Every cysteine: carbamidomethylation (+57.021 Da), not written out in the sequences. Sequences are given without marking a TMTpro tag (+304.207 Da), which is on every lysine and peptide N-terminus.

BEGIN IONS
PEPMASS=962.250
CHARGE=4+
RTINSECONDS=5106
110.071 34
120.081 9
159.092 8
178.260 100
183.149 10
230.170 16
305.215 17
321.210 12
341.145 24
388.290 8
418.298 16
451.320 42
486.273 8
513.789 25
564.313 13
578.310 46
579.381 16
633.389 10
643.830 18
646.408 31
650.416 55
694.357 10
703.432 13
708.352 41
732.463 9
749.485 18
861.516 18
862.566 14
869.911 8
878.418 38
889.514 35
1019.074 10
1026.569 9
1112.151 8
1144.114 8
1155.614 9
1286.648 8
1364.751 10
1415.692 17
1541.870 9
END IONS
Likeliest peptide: ILDGWHEMEPENPLFQPSPSM(ox)NNLVAQK, probability 70%; ILDGWHEMEPENP(ox)LFQPSPSMNNLVAQK, probability 5%; ILDGWHEMEPENPLFQP(ox)SPSMNNLVAQK, probability 5%; ILDGWHEMEPENPLFQPSP(ox)SMNNLVAQK, probability 5%
Localization is not certain.
Protein: Hydroxyacyl-coenzyme A dehydrogenase, mitochondrial (Hadh, Q61425) | Protein positions: 273-300 | Precursor neutral mass: 3844.971 Da
Assignments, assuming the first: 110.071 = Imm-H | 120.081 = Imm-F | 159.092 = Imm-W | 305.215 = cleaved tag | 341.145 = internal PEN | 418.298 = b1 | 451.320 = y1 | 486.273 = internal PLFQ | 513.789 = b6++ | 578.310 = b7++ | 579.381 = y2 | 633.389 = y3-NH3 | 643.830 = b8++ | 646.408 = b3 | 650.416 = y3 | 703.432 = b4 | 708.352 = b9++ | 732.463 = y4-NH3 | 749.485 = y4 | 861.516 = a5 | 862.566 = y5 | 869.911 = b12-NH3++ | 878.418 = b12++ | 889.514 = b5 | 1026.569 = b6 | 1155.614 = b7 | 1286.648 = b8 | 1415.692 = b9 | 1541.870 = y12-CH4SO

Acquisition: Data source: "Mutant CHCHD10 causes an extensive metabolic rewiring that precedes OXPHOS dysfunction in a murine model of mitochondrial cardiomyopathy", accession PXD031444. Material from Mus musculus was analysed. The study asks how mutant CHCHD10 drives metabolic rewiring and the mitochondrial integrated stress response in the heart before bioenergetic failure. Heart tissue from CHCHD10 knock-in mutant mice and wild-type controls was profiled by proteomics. Recorded for this sample: material: heart. The enzyme used for digestion was trypsin. Measured on Orbitrap Fusion Lumos (HCD).